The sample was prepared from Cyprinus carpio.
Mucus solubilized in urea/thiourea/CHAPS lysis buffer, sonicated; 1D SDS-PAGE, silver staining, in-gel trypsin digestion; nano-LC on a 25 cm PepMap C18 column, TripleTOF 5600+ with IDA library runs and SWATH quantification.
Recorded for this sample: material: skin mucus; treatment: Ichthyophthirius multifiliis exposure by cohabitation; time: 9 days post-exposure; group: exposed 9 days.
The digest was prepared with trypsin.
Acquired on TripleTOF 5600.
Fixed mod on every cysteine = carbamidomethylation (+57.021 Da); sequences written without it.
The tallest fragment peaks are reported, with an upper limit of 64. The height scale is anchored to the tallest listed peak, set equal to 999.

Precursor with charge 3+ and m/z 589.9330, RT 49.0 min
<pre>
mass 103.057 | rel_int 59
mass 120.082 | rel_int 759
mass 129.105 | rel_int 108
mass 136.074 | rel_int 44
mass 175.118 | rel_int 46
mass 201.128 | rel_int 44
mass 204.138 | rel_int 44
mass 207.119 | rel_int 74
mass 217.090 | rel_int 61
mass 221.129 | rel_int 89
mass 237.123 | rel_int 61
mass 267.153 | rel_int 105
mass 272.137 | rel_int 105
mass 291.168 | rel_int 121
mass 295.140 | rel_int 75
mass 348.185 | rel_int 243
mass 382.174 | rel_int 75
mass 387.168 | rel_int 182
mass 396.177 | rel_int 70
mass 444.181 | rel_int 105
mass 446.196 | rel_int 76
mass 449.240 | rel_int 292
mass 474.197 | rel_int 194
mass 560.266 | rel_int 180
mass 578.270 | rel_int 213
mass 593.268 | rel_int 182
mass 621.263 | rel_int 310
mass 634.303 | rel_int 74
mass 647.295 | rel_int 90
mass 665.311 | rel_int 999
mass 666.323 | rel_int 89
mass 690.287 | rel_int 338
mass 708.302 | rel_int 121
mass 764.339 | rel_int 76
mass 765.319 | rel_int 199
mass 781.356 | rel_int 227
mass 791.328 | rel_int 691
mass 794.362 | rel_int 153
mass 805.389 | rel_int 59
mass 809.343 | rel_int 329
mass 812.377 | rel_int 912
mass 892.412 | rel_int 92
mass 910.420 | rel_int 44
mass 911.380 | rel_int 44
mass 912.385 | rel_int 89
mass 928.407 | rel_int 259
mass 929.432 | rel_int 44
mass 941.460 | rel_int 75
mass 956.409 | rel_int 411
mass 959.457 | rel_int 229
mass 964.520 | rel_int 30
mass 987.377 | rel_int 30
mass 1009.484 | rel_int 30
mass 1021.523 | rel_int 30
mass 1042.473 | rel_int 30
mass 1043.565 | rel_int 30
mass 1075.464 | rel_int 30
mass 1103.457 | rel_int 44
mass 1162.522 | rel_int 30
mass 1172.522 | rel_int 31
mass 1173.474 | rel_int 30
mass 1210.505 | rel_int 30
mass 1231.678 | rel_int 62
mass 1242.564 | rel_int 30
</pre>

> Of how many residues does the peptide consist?
Its length is 16 residues.

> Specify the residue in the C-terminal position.
K (lysine).

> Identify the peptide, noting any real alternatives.
1. RDDSFSTFFSETGSGK | 99%

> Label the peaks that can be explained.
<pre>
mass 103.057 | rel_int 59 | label unassigned
mass 120.082 | rel_int 759 | label Imm-F
mass 129.105 | rel_int 108 | label unassigned
mass 136.074 | rel_int 44 | label unassigned
mass 175.118 | rel_int 46 | label unassigned
mass 201.128 | rel_int 44 | label unassigned
mass 204.138 | rel_int 44 | label y2
mass 207.119 | rel_int 74 | label unassigned
mass 217.090 | rel_int 61 | label unassigned
mass 221.129 | rel_int 89 | label unassigned
mass 237.123 | rel_int 61 | label unassigned
mass 267.153 | rel_int 105 | label unassigned
mass 272.137 | rel_int 105 | label b2
mass 291.168 | rel_int 121 | label y3
mass 295.140 | rel_int 75 | label unassigned
mass 348.185 | rel_int 243 | label y4
mass 382.174 | rel_int 75 | label unassigned
mass 387.168 | rel_int 182 | label b3
mass 396.177 | rel_int 70 | label b7-H2O++
mass 444.181 | rel_int 105 | label unassigned
mass 446.196 | rel_int 76 | label unassigned
mass 449.240 | rel_int 292 | label y5
mass 474.197 | rel_int 194 | label b4
mass 560.266 | rel_int 180 | label y6-H2O
mass 578.270 | rel_int 213 | label y6
mass 593.268 | rel_int 182 | label a5
mass 621.263 | rel_int 310 | label b5
mass 634.303 | rel_int 74 | label unassigned
mass 647.295 | rel_int 90 | label y7-H2O
mass 665.311 | rel_int 999 | label y7
mass 666.323 | rel_int 89 | label unassigned
mass 690.287 | rel_int 338 | label b6-H2O
mass 708.302 | rel_int 121 | label b6
mass 764.339 | rel_int 76 | label unassigned
mass 765.319 | rel_int 199 | label unassigned
mass 781.356 | rel_int 227 | label a7
mass 791.328 | rel_int 691 | label b7-H2O
mass 794.362 | rel_int 153 | label y8-H2O
mass 805.389 | rel_int 59 | label unassigned
mass 809.343 | rel_int 329 | label b7
mass 812.377 | rel_int 912 | label y8
mass 892.412 | rel_int 92 | label unassigned
mass 910.420 | rel_int 44 | label unassigned
mass 911.380 | rel_int 44 | label unassigned
mass 912.385 | rel_int 89 | label unassigned
mass 928.407 | rel_int 259 | label unassigned
mass 929.432 | rel_int 44 | label unassigned
mass 941.460 | rel_int 75 | label unassigned
mass 956.409 | rel_int 411 | label b8
mass 959.457 | rel_int 229 | label y9
mass 964.520 | rel_int 30 | label unassigned
mass 987.377 | rel_int 30 | label unassigned
mass 1009.484 | rel_int 30 | label unassigned
mass 1021.523 | rel_int 30 | label unassigned
mass 1042.473 | rel_int 30 | label y10-H2O
mass 1043.565 | rel_int 30 | label unassigned
mass 1075.464 | rel_int 30 | label unassigned
mass 1103.457 | rel_int 44 | label unassigned
mass 1162.522 | rel_int 30 | label unassigned
mass 1172.522 | rel_int 31 | label b10-H2O
mass 1173.474 | rel_int 30 | label b10-NH3
mass 1210.505 | rel_int 30 | label unassigned
mass 1231.678 | rel_int 62 | label unassigned
mass 1242.564 | rel_int 30 | label unassigned
</pre>

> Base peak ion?
m/z 665.311 is y7: the last 7 residues (SETGSGK), charge 1+.